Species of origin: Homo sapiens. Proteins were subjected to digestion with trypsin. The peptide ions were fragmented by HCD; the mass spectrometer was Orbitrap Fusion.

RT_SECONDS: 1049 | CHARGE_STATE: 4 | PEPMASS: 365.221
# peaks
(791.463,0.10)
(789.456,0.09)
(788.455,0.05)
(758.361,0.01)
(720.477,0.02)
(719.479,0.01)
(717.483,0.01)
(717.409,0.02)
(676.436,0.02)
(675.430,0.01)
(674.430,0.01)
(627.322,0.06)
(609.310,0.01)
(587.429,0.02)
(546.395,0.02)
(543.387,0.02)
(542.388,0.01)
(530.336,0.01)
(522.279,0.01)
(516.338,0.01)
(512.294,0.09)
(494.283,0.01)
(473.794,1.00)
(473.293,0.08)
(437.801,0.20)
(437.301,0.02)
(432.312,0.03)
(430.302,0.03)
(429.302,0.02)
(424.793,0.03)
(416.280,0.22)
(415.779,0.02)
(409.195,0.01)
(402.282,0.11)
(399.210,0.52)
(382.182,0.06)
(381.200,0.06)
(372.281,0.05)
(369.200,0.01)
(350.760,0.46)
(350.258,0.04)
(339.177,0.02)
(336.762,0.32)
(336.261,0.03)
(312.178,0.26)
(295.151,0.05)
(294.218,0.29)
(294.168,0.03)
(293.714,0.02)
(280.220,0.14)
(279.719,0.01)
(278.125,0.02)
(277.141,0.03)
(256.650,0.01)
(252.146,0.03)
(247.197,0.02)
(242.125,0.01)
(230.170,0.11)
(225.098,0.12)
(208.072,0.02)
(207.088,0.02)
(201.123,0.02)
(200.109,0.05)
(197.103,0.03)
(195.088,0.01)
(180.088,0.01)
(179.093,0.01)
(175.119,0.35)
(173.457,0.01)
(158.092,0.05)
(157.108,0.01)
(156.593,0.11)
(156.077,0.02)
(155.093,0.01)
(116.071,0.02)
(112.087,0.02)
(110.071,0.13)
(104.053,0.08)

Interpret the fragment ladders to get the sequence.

Precursor at m/z 365.221 and 4+, hence neutral mass 1456.855 Da.

Starting from water plus a proton (19.018), the y series reads from the C-terminus:
y1 175.119: +156.101 = R
y2 312.178: +137.059 = H
y3 399.210: +87.032 = S
y4 512.294: +113.084 = L/I
y5 627.322: +115.028 = D
y6 758.361: +131.039 = M
From the last y ion to the intact peptide (MH+): 699.50 = a gap that fits K(+229.16) + L/I, after taking off the terminal +229.16 (order open)

That gives <gap 699.50>MDLSHR; these steps do not settle the rest. I and L are not distinguished.

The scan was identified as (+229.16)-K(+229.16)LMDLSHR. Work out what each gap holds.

699.50: (+229.16)-K(+229.16)L, 699.505 by calculation
Peptide mass: 1456.859 Da (calculated).

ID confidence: very strong, 99%
Fragment annotation:
- 473.794: b4 2+
- 399.210: y3
- 350.760: b2 2+
- 175.119: y1
- 294.218: b1 2+
- 312.178: y2
- 416.280: b3 2+
- 110.071: imm(H)
- 225.098: int SH
- 230.170: intact tag
- 156.593: y2 2+
- 512.294: y4
- 104.053: imm(M)
- 627.322: y5
- 382.182: y3-NH3
- 381.200: y3-H2O
- 200.109: y3 2+
- 295.151: y2-NH3
- 158.092: y1-NH3
- 294.168: y2-H2O
- 197.103: int SH-CO
- 112.087: imm(R-NH3)
- 207.088: int SH-H2O
- 201.123: int LS
- 587.429: b1
- 256.650: y4 2+
- 157.108: y1-H2O
- 494.283: y4-H2O
- 530.336: b5 2+
- 609.310: y5-H2O
- 758.361: y6